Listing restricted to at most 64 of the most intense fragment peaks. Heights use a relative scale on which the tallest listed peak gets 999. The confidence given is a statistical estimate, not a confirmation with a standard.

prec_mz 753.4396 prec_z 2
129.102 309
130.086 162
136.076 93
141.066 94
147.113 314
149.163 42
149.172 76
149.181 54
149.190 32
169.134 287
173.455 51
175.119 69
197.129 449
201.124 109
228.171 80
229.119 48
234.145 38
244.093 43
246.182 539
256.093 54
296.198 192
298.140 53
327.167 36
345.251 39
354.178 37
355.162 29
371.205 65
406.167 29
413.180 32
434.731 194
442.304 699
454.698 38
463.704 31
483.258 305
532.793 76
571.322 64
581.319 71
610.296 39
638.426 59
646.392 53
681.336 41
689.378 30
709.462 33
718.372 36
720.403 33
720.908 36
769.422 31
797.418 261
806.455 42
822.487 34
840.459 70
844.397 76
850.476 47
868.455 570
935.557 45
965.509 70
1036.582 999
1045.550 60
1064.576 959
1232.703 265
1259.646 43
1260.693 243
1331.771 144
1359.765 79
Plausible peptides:
1) VDRISPEAPVPVVK: 99%
Modified residues: none
Formula: C68H116N18O20
Calculated mass: 1504.8613 Da
Precursor error: +2.2 ppm
Intensity explained: 85%
Backbone bonds with an ion: 10 of 13
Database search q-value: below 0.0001
Neutral mass: 1504.865 Da
Order not shown by the fragments: V1-D2, I4-S5, P6-E7
Annotated peaks: 147.113 = y1, 246.182 = y2, 345.251 = y3, 442.304 = y4, 638.426 = y6, 709.462 = y7, 935.557 = y9, 646.392 = y12^2+, 371.205 = b3, 571.322 = b5, 797.418 = b7, 868.455 = b8, 434.731 = b8^2+, 965.509 = b9, 483.258 = b9^2+, 1064.576 = b10, 532.793 = b10^2+, 581.319 = b11^2+, 1260.693 = b12, 1359.765 = b13, 129.102 = y1-H2O, 130.086 = y1-NH3, 228.171 = y2-H2O, 354.178 = b3-NH3, 769.422 = a7, 840.459 = a8, 1036.582 = a10, 1232.703 = a12, 1331.771 = a13, 169.134 = internal PV-CO, 197.129 = internal PV, 201.124 = internal IS, 296.198 = internal VPV, 298.140 = internal PEA

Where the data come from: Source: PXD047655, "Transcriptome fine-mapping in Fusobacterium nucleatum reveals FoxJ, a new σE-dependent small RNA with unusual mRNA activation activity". Sampled organism(s): Fusobacterium nucleatum subsp. nucleatum ATCC 23726. Recorded for this sample: strain: ATCC 23726; material: cells; genome: NZ_CP028109.1. Proteolysis was carried out with trypsin. Fragmentation by HCD; spectra measured on Orbitrap Fusion.